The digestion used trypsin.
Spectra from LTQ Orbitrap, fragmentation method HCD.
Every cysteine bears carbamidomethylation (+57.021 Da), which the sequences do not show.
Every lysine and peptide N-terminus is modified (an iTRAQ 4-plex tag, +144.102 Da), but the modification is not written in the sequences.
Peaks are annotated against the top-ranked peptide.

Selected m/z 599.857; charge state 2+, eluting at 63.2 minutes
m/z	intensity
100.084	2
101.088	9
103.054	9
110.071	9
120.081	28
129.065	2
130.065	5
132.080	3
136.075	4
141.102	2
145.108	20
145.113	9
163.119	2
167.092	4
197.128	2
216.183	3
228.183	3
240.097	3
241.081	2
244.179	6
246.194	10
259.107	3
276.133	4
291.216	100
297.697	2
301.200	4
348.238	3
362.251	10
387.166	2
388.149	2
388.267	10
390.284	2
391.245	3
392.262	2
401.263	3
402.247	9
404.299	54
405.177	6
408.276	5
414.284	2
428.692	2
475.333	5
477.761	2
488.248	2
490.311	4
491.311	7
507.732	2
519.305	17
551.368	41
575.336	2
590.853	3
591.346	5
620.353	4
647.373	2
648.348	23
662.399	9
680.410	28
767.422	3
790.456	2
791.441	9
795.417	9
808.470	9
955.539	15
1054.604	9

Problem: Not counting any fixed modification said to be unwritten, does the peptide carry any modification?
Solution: No, nothing to report.

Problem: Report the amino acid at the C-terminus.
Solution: K (lysine).

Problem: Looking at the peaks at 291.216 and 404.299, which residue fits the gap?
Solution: The gap comes to 113.083. The residue that fits is leucine or isoleucine (L/I), residue mass 113.084.

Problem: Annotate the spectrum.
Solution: {"291.216": "y1 +K", "404.299": "y2 +I", "551.368": "y3 +F", "680.410": "y4 +E", "808.470": "y5 +Q", "955.539": "y6 +F", "244.179": "b1 +V", "391.245": "b2 +F", "519.305": "b3 +Q", "648.348": "b4 +E", "795.417": "b5 +F", "662.399": "y4-H2O", "790.456": "y5-H2O", "791.441": "y5-NH3", "216.183": "a1", "491.311": "a3", "620.353": "a4", "767.422": "a5", "590.853": "precursor-H2O²⁺", "591.346": "precursor-NH3²⁺", "276.133": "FQ internal", "387.166": "FQE-H2O internal", "405.177": "FQE internal", "120.081": "imm(F)"}

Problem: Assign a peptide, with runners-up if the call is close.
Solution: VFQEFIK (0.99)

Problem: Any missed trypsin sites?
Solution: Zero.

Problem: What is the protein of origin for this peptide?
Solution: Annexin A6 (ANXA6, P08133), residues 562 to 568.